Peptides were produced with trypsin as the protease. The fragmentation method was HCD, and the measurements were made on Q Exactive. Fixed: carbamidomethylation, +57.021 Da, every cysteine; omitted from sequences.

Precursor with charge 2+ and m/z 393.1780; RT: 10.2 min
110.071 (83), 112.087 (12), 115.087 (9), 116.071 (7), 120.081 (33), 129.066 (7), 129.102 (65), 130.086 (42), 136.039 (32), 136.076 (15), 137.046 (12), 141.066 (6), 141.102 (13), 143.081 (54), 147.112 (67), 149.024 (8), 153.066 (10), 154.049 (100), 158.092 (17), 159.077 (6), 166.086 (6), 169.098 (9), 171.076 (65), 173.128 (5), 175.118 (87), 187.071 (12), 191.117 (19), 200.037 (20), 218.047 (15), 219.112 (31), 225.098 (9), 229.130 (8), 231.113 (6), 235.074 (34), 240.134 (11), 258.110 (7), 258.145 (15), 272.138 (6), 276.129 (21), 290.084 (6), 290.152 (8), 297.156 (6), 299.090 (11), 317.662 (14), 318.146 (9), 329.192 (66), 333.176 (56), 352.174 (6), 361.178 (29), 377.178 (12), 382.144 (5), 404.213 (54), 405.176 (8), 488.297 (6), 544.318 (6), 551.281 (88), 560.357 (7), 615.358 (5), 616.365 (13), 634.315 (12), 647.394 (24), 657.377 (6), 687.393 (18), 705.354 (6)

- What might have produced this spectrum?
  SM(ox)FAGEK (good, 95%)

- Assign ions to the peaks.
  147.11 -> y1, 333.18 -> y3, 404.21 -> y4, 551.28 -> y5, 235.07 -> b2, 382.14 -> b3, 129.10 -> y1-H2O, 130.09 -> y1-NH3, 258.15 -> y2-H2O, 634.32 -> y6-CH4SO, 171.08 -> b2-CH4SO, 318.15 -> b3-CH4SO, 361.18 -> prec-CH4SO 2+, 258.11 -> int(AGE), 405.18 -> int(FAGE), 120.08 -> imm. F

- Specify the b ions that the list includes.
  b2 and b3.

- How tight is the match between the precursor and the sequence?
  Error -1.4 ppm vs. calculated m/z 393.1785.

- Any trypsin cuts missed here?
  No, none.